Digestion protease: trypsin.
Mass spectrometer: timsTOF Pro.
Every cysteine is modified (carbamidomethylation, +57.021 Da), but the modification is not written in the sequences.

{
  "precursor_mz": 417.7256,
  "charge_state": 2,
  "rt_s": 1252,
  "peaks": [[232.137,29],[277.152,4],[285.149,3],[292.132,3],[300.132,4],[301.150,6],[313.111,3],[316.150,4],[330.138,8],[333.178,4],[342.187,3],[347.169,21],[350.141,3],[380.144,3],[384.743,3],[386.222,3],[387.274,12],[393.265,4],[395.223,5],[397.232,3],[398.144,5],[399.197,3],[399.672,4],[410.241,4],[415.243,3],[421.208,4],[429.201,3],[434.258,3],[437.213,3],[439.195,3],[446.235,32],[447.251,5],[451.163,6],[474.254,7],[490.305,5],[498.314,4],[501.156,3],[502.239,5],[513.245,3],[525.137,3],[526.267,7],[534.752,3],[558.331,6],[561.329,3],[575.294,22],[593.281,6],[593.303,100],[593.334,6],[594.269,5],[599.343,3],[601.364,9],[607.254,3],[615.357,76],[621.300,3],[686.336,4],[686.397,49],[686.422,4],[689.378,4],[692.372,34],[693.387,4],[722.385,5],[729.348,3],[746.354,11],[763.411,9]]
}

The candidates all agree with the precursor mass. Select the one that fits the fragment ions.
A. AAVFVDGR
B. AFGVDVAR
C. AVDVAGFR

A, namely AAVFVDGR. Matching b and y ions: 6 for A, 1 for B and 1 for C.

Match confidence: 99%
Fragment assignments: y5 (593.303), y6 (692.372), y4 (446.235), y2 (232.137), y5-18 (575.294), y3 (347.169), y7 (763.411), y3-17 (330.138)